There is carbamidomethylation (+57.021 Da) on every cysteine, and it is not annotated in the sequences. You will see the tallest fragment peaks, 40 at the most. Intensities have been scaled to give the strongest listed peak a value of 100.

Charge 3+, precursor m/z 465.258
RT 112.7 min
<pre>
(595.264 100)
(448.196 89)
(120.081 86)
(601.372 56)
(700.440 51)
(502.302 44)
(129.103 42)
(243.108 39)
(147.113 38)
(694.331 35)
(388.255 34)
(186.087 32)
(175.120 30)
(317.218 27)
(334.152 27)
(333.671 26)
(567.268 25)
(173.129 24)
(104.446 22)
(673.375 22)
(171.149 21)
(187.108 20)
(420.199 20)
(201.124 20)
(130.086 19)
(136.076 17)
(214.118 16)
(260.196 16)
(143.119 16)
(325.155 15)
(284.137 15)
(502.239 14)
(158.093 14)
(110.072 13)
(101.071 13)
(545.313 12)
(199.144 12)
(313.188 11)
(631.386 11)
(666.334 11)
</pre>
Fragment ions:
mz,ion
595.264,b5
448.196,b4
120.081,Imm-F
601.372,y6
700.440,y7
502.302,y5
129.103,y1-H2O
243.108,internal NAG
147.113,y1
694.331,b6
388.255,y4
186.087,internal NA
317.218,y3
334.152,b3
567.268,a5
171.149,internal VV-CO
420.199,a4
130.086,y1-NH3
214.118,internal VN
260.196,y2
158.093,internal NA-CO
110.072,Imm-H
199.144,internal VV
313.188,internal VVN
666.334,a6
Putative IDs:
  VD(-18.01)HNFVVVNAGLK	strong
Modifications: dehydration on D2 | Elemental formula: C64H100N18O17 | Theoretical neutral mass: 1392.7514 Da | Bond coverage: 10 of 12 | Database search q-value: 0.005 | From protein: 30S ribosomal protein S1 (rpsA, A0ABR4RBB5) | Protein positions: 41-53 | Taxon: Bordetella bronchiseptica | Observed mass: 1392.752 Da | Order not fixed by the main ion series: V1-H3

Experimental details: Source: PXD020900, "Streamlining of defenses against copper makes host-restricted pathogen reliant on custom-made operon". Species sampled: Bordetella bronchiseptica. Cleavage enzyme: trypsin. Acquisition was done on Q Exactive.